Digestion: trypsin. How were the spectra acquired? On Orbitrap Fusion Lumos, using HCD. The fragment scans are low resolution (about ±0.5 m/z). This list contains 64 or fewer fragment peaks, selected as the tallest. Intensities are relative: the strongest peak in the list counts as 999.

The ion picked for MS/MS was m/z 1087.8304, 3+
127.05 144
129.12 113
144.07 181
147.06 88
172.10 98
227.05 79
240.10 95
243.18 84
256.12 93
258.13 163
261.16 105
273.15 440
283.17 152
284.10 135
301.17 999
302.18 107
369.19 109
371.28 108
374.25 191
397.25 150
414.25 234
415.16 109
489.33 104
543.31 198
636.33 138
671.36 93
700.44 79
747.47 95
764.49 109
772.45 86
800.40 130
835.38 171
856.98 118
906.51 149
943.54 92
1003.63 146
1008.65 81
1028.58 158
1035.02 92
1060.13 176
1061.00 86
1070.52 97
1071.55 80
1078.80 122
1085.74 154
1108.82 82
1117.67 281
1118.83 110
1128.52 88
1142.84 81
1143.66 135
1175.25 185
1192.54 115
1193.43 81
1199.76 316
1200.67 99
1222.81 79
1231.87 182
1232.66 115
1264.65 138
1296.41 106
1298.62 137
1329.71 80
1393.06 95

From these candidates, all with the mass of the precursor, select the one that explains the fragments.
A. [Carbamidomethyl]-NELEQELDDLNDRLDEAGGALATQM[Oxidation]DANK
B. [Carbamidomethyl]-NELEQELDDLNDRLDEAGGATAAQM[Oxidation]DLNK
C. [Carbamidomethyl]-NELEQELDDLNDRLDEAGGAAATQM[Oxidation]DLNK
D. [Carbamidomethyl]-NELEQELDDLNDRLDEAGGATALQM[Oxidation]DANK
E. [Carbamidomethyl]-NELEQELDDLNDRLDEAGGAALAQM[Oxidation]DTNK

B
b and y ions matched in the spectrum: 20 for A, 26 for B, 24 for C, 22 for D and 20 for E.

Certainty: highly likely, 90%
Annotation: 129.12 is y1-H2O, 144.07 is a1, 147.06 is y1, 172.10 is b1, 243.18 is y2-H2O, 261.16 is y2, 273.15 is a2, 283.17 is b2-H2O, 301.17 is b2, 374.25 is y3, 397.25 is b3-NH3, 414.25 is b3, 489.33 is y4, 543.31 is b4, 636.33 is y5, 671.36 is b5, 764.49 is y6, 800.40 is b6, 835.38 is y7, 906.51 is y8, 1003.63 is y19++, 1028.58 is b8, 1060.13 is y20++, 1117.67 is y21++ or y11-H2O, 1143.66 is b9, 1175.25 is y22++, 1192.54 is y12, 1193.43 is y12 iso1, 1222.81 is y23-H2O++, 1231.87 is y23++, 1296.41 is y24++